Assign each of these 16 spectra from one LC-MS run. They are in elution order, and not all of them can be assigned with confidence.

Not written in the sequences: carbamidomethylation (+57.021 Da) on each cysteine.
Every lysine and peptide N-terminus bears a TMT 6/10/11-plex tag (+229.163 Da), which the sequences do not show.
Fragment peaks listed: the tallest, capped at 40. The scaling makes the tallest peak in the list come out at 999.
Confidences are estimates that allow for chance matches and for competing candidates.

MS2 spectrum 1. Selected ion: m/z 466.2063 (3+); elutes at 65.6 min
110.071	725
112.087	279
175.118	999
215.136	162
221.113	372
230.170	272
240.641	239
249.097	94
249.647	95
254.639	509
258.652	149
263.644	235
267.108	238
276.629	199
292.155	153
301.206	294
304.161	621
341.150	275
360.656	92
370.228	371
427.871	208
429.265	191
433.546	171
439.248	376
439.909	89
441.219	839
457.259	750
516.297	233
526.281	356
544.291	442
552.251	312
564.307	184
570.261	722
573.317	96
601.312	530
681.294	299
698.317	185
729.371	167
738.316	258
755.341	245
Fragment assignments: 110.07 [imm H] | 112.09 [imm R-NH3] | 175.12 [y1] | 221.11 [y3^2] | 230.17 [cleaved tag] | 249.10 [int EH-H2O] | 267.11 [int EH] | 276.63 [y4-H2O^2] | 301.21 [b1] | 304.16 [y2] | 341.15 [y5-NH3^2] | 370.23 [b2-H3PO4] | 433.55 [parent-H3PO4^3] | 441.22 [y3] | 457.26 [b3-H3PO4] | 544.29 [b4-H3PO4] | 552.25 [y4-H2O] | 570.26 [y4] | 601.31 [b5-H3PO4] | 698.32 [y5] | 729.37 [b6-H3PO4] | 738.32 [y6-NH3] | 755.34 [y6]
Assignment: AS[+79.9663]SSGQEHER
Match probability: 0.85
Lower-ranked matches: ASS[+79.9663]SGQEHER, probability 0.10
The peaks do not settle the modification site.

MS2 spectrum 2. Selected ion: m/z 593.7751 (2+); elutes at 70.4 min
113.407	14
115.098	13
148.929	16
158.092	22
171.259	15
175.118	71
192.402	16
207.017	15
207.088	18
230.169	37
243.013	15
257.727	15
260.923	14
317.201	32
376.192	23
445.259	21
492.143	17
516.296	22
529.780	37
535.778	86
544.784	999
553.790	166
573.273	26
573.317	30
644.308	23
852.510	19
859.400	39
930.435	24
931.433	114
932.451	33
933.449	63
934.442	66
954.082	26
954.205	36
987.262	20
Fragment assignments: 158.09 [y1-NH3] | 175.12 [y1] | 230.17 [cleaved tag] | 317.20 [b1] | 376.19 [y4] | 445.26 [b2] | 516.30 [b3] | 544.78 [parent-H3PO4^2] | 573.27 [y7-H3PO4] | 573.32 [b4] | 644.31 [y8-H3PO4]
Assignment: SQAGAS[+79.9663]GSGR
Match probability: 0.95
Lower-ranked matches: none found

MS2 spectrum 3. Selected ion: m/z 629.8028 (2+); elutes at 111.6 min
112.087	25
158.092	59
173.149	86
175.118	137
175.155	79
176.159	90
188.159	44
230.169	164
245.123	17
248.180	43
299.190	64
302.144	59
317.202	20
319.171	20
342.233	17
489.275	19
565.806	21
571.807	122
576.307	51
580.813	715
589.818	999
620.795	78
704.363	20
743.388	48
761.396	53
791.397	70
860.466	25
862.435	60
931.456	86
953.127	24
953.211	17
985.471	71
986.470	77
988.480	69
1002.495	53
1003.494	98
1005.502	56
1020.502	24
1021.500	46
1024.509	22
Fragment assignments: 112.09 [imm R-NH3] | 158.09 [y1-NH3] | 175.12 [y1] | 230.17 [cleaved tag] | 245.12 [y2-NH3] | 302.14 [y3-NH3] | 319.17 [y3] | 489.28 [y5] | 576.31 [y6] | 580.81 [parent-H3PO4^2] | 620.80 [parent-H2O^2] | 704.36 [y7] | 743.39 [b6-H3PO4] | 791.40 [y8] | 862.44 [y9]
Assignment: S[+79.9663]ASQSAVGSR
Match probability: 0.98
Lower-ranked matches: none found

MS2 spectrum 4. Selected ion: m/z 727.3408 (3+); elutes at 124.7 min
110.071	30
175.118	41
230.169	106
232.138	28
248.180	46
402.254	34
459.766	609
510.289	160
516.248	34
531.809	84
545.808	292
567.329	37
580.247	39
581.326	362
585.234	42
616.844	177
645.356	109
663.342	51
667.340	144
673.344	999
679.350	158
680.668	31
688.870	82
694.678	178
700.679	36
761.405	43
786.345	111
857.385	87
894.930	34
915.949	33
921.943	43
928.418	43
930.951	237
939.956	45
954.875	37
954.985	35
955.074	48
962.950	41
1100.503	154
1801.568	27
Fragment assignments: 175.12 [y1] | 230.17 [cleaved tag] | 232.14 [y2] | 402.25 [b3^2] | 459.77 [b4^2] | 510.29 [b5^2] | 516.25 [y6-CH4SO] | 545.81 [b6^2] | 580.25 [y6] | 581.33 [b7^2] | 616.84 [b8^2] | 645.36 [b9^2] | 688.87 [b10^2] | 694.68 [parent-H3PO4^3]
Assignment: SKEDTAAAGSGS[+79.9663]GSGM[+15.9949]GR
Match probability: 0.85
Lower-ranked matches: SKEDTAAAGS[+79.9663]GSGSGM[+15.9949]GR, probability 0.05
The peaks do not settle the modification site.

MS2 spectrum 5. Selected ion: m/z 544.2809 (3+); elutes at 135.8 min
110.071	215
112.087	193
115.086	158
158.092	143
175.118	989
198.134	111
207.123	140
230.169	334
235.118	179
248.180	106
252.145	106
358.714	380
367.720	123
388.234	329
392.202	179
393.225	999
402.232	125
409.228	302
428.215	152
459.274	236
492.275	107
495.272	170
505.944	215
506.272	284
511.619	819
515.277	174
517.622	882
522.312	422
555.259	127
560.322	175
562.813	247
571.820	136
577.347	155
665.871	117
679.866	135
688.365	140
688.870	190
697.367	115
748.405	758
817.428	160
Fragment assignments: 110.07 [imm H] | 112.09 [imm R-NH3] | 158.09 [y1-NH3] | 175.12 [y1] | 207.12 [int PH-CO] | 230.17 [cleaved tag] | 235.12 [int PH] | 358.71 [b5^2] | 388.23 [b2] | 392.20 [y3-NH3] | 393.23 [b6-H3PO4^2] | 409.23 [y3] | 459.27 [b3] | 506.27 [b8-H3PO4^2] | 511.62 [parent-H3PO4^3] | 522.31 [y4] | 555.26 [b8^2] | 560.32 [b4] | 562.81 [b9-H3PO4^2] | 679.87 [b11-H3PO4^2] | 748.41 [y6] | 817.43 [y7-H3PO4]
Assignment: SAATRS[+79.9663]PELPHR
Match probability: 0.99
Lower-ranked matches: none found

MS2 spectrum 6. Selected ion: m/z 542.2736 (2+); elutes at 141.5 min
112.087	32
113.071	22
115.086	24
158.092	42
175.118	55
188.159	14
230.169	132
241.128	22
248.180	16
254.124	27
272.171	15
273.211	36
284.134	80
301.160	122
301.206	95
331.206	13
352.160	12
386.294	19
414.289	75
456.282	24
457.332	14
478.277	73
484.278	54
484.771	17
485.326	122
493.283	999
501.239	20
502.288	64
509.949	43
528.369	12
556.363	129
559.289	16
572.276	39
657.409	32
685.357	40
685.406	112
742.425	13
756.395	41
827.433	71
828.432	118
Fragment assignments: 112.09 [imm R-NH3] | 158.09 [y1-NH3] | 175.12 [y1] | 230.17 [cleaved tag] | 273.21 [a1] | 301.16 [y3-H3PO4] | 301.21 [b1] | 386.29 [a2] | 414.29 [b2] | 457.33 [a3] | 485.33 [b3] | 493.28 [parent-H3PO4^2] | 501.24 [y5-H3PO4] | 528.37 [a4] | 556.36 [b4] | 572.28 [y6-H3PO4] | 657.41 [a5] | 685.36 [y7-H3PO4] | 685.41 [b5] | 742.43 [b6]
Assignment: ALAAEGS[+79.9663]R
Match probability: 0.99
Lower-ranked matches: none found

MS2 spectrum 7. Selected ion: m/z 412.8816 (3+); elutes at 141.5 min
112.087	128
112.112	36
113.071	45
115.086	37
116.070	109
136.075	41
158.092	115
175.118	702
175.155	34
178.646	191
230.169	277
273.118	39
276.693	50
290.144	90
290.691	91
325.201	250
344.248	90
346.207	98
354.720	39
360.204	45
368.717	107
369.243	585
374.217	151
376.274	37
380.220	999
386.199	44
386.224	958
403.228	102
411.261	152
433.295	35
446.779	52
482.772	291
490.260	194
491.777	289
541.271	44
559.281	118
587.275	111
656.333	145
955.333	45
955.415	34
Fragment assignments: 112.09 [imm R-NH3] | 158.09 [y1-NH3] | 175.12 [y1] | 230.17 [cleaved tag] | 273.12 [y2-NH3] | 290.14 [y2] | 290.69 [b3^2] | 325.20 [b4-H3PO4^2] | 368.72 [b5-H3PO4^2] | 380.22 [parent-H3PO4^3] | 386.20 [y3-NH3] | 403.23 [y3] | 482.77 [b7-H3PO4^2] | 490.26 [y4] | 559.28 [y5-H3PO4] | 656.33 [y6-H3PO4]
Assignment: RPPS[+79.9663]SLDR
Match probability: 0.99
Lower-ranked matches: none found

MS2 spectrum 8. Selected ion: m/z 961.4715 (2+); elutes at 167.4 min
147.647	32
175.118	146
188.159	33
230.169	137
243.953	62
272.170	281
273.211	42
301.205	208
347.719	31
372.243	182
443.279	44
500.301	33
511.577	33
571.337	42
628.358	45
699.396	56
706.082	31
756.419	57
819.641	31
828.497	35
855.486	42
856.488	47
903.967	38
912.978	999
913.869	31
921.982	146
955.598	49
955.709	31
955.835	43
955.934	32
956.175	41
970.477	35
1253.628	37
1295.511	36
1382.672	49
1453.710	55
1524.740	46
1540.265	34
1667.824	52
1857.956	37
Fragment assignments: 175.12 [y1] | 230.17 [cleaved tag] | 272.17 [y2] | 273.21 [a1] | 301.21 [b1] | 372.24 [b2] | 443.28 [b3] | 500.30 [b4] | 571.34 [b5] | 628.36 [b6] | 699.40 [b7] | 756.42 [b8] | 855.49 [b9] | 1253.63 [y15-H3PO4]
Assignment: AAAGAGAGVGPGSSATAS[+79.9663]PR
Match probability: 0.70
Lower-ranked matches: AAAGAGAGVGPGS[+79.9663]SATASPR, probability 0.10; AAAGAGAGVGPGSS[+79.9663]ATASPR, probability 0.10; AAAGAGAGVGPGSSAT[+79.9663]ASPR, probability 0.05
The peaks do not settle the modification site.

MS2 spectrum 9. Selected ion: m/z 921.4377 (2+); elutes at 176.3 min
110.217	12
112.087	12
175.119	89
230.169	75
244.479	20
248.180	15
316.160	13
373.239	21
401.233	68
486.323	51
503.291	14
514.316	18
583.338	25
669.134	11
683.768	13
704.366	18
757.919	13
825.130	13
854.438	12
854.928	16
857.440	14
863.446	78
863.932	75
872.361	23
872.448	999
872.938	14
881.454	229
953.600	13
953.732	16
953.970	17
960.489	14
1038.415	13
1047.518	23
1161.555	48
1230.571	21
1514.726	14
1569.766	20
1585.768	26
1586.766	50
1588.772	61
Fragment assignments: 112.09 [imm R-NH3] | 175.12 [y1] | 230.17 [cleaved tag] | 316.16 [y3-NH3] | 373.24 [a2] | 401.23 [b2] | 486.32 [a3] | 503.29 [y5] | 514.32 [b3] | 583.34 [b4-H3PO4] | 704.37 [y8] | 872.45 [parent-H3PO4^2] | 960.49 [y12] | 1047.52 [y13] | 1161.56 [y14] | 1230.57 [y15-H3PO4] | 1569.77 [b17-H3PO4]
Assignment: GNIS[+79.9663]NSGGAAGGSGLASR
Match probability: 0.90
Lower-ranked matches: none found

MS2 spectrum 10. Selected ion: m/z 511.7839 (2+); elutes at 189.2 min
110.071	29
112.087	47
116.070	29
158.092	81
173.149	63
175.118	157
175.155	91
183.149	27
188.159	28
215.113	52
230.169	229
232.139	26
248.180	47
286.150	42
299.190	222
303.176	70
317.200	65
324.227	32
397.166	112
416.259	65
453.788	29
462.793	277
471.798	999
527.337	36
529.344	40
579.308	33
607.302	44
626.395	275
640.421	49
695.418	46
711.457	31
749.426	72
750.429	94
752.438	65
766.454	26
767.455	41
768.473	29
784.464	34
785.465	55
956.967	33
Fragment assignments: 112.09 [imm R-NH3] | 158.09 [y1-NH3] | 175.12 [y1] | 215.11 [y2-NH3] | 230.17 [cleaved tag] | 232.14 [y2] | 286.15 [y3-NH3] | 303.18 [y3] | 324.23 [int PIL] | 397.17 [b1] | 416.26 [y4] | 462.79 [parent-H3PO4^2] | 529.34 [y5] | 579.31 [a3] | 607.30 [b3] | 626.40 [y6]
Assignment: S[+79.9663]PILAGR
Match probability: 0.99
Lower-ranked matches: none found

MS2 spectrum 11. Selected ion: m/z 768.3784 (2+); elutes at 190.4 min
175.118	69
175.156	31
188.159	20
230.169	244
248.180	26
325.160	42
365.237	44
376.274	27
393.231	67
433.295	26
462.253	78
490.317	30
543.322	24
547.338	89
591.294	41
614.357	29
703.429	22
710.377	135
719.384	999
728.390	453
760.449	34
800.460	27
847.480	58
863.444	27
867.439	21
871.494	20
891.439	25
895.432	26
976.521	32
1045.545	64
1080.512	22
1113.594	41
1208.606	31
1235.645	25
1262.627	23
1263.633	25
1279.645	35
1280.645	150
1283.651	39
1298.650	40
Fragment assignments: 230.17 [cleaved tag] | 365.24 [a1] | 376.27 [y1] | 393.23 [b1] | 433.30 [y2] | 462.25 [b2-H3PO4] | 490.32 [y3] | 547.34 [y4] | 591.29 [b3-H3PO4] | 703.43 [y6] | 719.38 [parent-H3PO4^2] | 760.45 [y7] | 847.48 [y8] | 891.44 [b7-H3PO4] | 976.52 [y9] | 1045.55 [y10-H3PO4]
Assignment: YS[+79.9663]ESGGVGGGK
Match probability: 0.99
Lower-ranked matches: none found

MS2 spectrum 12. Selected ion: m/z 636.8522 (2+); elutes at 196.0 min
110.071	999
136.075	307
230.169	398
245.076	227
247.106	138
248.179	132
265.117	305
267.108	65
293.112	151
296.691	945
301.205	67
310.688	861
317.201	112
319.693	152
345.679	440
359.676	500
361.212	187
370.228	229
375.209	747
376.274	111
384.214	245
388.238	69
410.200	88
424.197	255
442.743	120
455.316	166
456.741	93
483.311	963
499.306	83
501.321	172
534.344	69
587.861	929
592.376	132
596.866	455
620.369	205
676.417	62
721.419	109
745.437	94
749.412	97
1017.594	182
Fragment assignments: 230.17 [cleaved tag] | 317.20 [b1] | 376.27 [y1] | 499.31 [b3-H3PO4] | 534.34 [y3] | 587.86 [parent-H3PO4^2] | 676.42 [y5] | 745.44 [y6-H3PO4]
Assignment: SIS[+79.9663]AAASK
Match probability: 0.80
Lower-ranked matches: SLS[+79.9663]VSNK, probability 0.05
Another sequence also explains some of the peaks.

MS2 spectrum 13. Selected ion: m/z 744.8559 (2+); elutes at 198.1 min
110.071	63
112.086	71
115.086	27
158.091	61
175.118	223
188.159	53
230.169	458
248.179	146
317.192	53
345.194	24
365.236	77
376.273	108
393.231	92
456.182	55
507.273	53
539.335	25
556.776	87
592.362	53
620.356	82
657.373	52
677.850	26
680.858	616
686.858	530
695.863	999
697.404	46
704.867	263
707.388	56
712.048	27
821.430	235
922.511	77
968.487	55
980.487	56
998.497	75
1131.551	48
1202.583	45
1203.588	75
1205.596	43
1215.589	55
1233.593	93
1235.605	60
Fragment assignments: 112.09 [imm R-NH3] | 158.09 [y1-NH3] | 175.12 [y1] | 230.17 [cleaved tag] | 317.19 [y3] | 365.24 [a1] | 393.23 [b1] | 507.27 [b3] | 592.36 [a4] | 620.36 [b4] | 695.86 [parent-H3PO4^2] | 707.39 [b5] | 821.43 [b7] | 998.50 [y12-H3PO4]
Assignment: YGGLSGGPSS[+79.9663]AAR
Match probability: 0.60
Lower-ranked matches: YGGLSGGPS[+79.9663]SAAR, probability 0.40
The peaks do not settle the modification site.

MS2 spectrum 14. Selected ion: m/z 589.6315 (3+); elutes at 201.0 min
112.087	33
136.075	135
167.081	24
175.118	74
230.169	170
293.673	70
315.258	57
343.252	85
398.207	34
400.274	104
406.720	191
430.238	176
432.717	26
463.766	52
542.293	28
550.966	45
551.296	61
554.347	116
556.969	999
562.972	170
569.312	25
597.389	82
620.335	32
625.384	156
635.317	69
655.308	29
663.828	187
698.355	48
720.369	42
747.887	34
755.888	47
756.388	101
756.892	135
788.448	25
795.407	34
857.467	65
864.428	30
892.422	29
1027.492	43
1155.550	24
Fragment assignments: 112.09 [imm R-NH3] | 136.08 [imm Y] | 175.12 [y1] | 230.17 [cleaved tag] | 293.67 [y5^2] | 315.26 [a1] | 343.25 [b1] | 398.21 [y7-NH3^2] | 400.27 [b2] | 406.72 [y7^2] | 430.24 [y4] | 554.35 [b4] | 556.97 [parent-H3PO4^3] | 569.31 [y5-NH3] | 597.39 [a5] | 620.34 [b10-H3PO4^2] | 625.38 [b5] | 635.32 [y12-H3PO4^2] | 663.83 [y13-H3PO4^2] | 698.36 [y6-NH3] | 788.45 [b6] | 795.41 [y7-NH3] | 857.47 [b7-H3PO4]
Assignment: LGPGAYS[+79.9663]PERPTGR
Match probability: 0.99
Lower-ranked matches: none found

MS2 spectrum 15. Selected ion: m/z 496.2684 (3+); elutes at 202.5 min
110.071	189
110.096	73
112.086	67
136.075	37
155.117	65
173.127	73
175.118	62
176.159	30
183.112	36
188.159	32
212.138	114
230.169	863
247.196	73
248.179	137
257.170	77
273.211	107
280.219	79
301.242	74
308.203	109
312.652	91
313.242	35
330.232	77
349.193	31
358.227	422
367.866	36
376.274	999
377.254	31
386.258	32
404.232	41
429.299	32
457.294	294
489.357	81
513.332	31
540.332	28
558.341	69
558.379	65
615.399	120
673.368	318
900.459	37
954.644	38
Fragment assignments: 230.17 [cleaved tag] | 308.20 [y4-H3PO4^2] | 330.23 [a1] | 358.23 [b1] | 376.27 [y1] | 429.30 [a2] | 457.29 [b2] | 489.36 [y2] | 540.33 [b3-H2O] | 558.34 [b3] | 558.38 [y3-H3PO4] | 615.40 [y4-H3PO4] | 673.37 [b4] | 900.46 [b7-H3PO4]
Assignment: QVTDTGS[+79.9663]LK
Match probability: 0.98
Lower-ranked matches: none found

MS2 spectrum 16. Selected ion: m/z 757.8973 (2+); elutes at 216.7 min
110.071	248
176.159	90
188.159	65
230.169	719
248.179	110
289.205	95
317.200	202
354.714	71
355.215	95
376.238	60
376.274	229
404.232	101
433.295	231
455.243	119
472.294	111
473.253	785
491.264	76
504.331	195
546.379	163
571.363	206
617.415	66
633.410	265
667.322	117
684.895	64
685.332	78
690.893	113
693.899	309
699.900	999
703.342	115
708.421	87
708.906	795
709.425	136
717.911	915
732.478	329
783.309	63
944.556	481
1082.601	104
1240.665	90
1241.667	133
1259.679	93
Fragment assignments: 230.17 [cleaved tag] | 289.21 [a1] | 317.20 [b1] | 376.24 [a2] | 376.27 [y1] | 404.23 [b2] | 433.30 [y2] | 473.25 [b3-H3PO4] | 546.38 [y3] | 633.41 [y4] | 685.33 [b5-H3PO4] | 708.91 [parent-H3PO4^2] | 732.48 [y5] | 783.31 [b5] | 944.56 [y7]
Assignment: SSS[+79.9663]PDVSLGK
Match probability: 0.99
Lower-ranked matches: none found
Likely also present: EIVHIQGGQCGNQIGAK/3 at m/z 756.42, with 472.29 [b2] | 504.33 [y3] | 571.36 [b3] | 617.42 [y4] | 708.42 [b4]

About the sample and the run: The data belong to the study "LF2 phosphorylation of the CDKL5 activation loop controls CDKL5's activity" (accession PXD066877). Sample source (organism): Chlamydomonas reinhardtii. Sample conditions: method: TMT 6-plex, Q Exactive Plus. The enzyme used for digestion was trypsin. The experiment used HCD for fragmentation.